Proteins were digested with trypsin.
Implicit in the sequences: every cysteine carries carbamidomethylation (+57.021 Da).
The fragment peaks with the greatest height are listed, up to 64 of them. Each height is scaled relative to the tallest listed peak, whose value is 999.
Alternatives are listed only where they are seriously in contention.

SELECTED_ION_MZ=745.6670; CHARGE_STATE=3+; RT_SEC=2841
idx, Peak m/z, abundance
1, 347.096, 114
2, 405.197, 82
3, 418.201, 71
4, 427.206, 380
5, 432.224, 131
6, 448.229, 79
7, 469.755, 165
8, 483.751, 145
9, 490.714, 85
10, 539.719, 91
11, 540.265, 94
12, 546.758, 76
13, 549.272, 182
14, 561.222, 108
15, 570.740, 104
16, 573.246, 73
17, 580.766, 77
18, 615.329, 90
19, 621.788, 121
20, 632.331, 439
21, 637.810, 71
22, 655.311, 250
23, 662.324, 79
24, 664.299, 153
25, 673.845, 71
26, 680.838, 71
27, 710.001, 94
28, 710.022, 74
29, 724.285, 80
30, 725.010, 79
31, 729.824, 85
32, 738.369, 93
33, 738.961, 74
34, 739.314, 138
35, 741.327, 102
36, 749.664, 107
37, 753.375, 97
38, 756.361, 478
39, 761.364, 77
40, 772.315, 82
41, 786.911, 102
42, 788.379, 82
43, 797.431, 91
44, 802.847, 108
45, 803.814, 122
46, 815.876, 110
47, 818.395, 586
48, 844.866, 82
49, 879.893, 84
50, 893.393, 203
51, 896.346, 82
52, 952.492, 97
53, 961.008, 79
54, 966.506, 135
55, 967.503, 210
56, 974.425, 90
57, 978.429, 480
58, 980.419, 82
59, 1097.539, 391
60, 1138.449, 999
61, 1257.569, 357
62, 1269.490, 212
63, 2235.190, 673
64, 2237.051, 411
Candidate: AFEHGITPIMCCGESLEQR (confidence 0.99)
PTMs: only the fixed ones; Monoisotopic mass: 2233.9918 Da; Share of listed intensity explained: 52%; Bond coverage: 10 of 18; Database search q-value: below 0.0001; Order not shown by the fragments: A1-I6, S15-L16, E17-R19
Explained peaks: y9 (1138.45), y7 (818.40), y8 (978.43), b7 (756.36), y5 (632.33), b10 (1097.54), b8^2 (427.21), b11 (1257.57), b6 (655.31), y10 (1269.49), b16-H2O^2 (893.39), b10^2 (549.27), b9^2 (483.75), b9 (966.51), y3 (432.22), y9-NH3^2 (561.22), b10-H2O^2 (540.27), y6 (761.36), b8-H2O^2 (418.20)